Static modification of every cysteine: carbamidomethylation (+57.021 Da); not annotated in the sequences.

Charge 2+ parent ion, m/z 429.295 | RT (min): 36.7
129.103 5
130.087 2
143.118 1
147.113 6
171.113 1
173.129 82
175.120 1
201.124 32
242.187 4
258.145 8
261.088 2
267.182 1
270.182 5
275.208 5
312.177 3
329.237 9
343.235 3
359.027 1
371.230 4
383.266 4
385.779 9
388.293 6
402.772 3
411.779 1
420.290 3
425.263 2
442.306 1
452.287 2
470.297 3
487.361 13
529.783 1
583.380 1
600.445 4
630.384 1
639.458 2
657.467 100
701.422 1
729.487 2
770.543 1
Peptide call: SLGLVLKK 0.99
Mods: none | Calculated mass: 856.5746 Da | Share of listed intensity explained: 93% | Cleavages seen: 7 of 7 | Source protein: Protocadherin alpha-3 (PCDHA3, Q9Y5H8) | Species: Homo sapiens | Neutral mass: 856.575 Da | Residues whose order the peaks leave open: none
Assignments:
  657.467 y6
  173.129 a2
  201.124 b2
  487.361 y4
  385.779 y7^2
  329.237 y6^2
  258.145 b3
  147.113 y1
  388.293 y3
  275.208 y2
  270.182 int. GLV
  129.103 y1-18
  600.445 y5
  242.187 int. LK
  383.266 int. LGLV
  371.230 b4
  343.235 a4
  470.297 b5
  420.290 precursor-18^2
  130.087 y1-17
  452.287 b5-18
  583.380 b6
  442.306 a5
  143.118 int. LG-28
  171.113 int. LG

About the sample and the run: The sample was prepared from Homo sapiens. Protein digestion was performed with trypsin. Fragmentation: HCD.